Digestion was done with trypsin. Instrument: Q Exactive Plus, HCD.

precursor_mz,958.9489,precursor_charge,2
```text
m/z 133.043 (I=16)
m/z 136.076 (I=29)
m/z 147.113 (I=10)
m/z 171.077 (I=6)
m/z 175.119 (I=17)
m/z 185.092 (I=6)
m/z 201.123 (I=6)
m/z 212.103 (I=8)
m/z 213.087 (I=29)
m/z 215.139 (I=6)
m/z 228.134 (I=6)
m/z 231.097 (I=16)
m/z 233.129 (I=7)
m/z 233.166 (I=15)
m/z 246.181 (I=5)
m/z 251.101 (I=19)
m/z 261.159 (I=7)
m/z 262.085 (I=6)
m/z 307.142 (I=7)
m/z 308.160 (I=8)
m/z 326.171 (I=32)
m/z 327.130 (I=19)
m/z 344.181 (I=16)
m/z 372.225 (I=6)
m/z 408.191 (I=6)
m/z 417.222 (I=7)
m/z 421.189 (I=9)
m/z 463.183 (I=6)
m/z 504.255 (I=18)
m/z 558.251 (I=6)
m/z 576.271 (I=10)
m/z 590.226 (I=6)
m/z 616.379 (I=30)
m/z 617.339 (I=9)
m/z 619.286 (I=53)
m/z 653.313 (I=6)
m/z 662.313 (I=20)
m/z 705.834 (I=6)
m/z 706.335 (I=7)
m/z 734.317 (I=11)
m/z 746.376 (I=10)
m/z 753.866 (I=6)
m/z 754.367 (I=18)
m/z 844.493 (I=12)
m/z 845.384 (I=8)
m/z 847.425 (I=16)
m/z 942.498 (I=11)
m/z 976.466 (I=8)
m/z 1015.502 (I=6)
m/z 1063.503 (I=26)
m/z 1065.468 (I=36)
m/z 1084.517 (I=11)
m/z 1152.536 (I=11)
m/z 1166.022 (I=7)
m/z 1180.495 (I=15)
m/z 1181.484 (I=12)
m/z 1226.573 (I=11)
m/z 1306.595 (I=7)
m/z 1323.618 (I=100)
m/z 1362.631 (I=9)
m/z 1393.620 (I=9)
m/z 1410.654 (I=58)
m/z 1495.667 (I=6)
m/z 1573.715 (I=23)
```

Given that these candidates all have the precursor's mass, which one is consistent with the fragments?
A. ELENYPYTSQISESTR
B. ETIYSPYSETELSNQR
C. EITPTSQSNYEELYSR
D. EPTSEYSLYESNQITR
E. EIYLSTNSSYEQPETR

B: ETIYSPYSETELSNQR. b and y ions matched: 1 for A, 16 for B, 3 for C, 2 for D and 1 for E.

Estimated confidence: very strong, 99%
Marked peaks: 136.08 imm Y, 175.12 y1, 185.09 int SP, 201.12 int LS, 213.09 b2-H2O, 215.14 int TI, 231.10 b2, 251.10 int YS, 326.17 b3-H2O, 344.18 b3, 417.22 y3, 504.26 y4, 576.27 b5-H2O, 617.34 y5, 653.31 y11-H2O²⁺, 662.31 y11²⁺, 705.83 y12²⁺, 706.34 y12²⁺ M+1, 746.38 y6, 847.43 y7, 976.47 y8, 1063.50 y9, 1226.57 y10, 1306.60 y11-NH3, 1323.62 y11, 1393.62 y12-NH3, 1410.65 y12, 1573.72 y13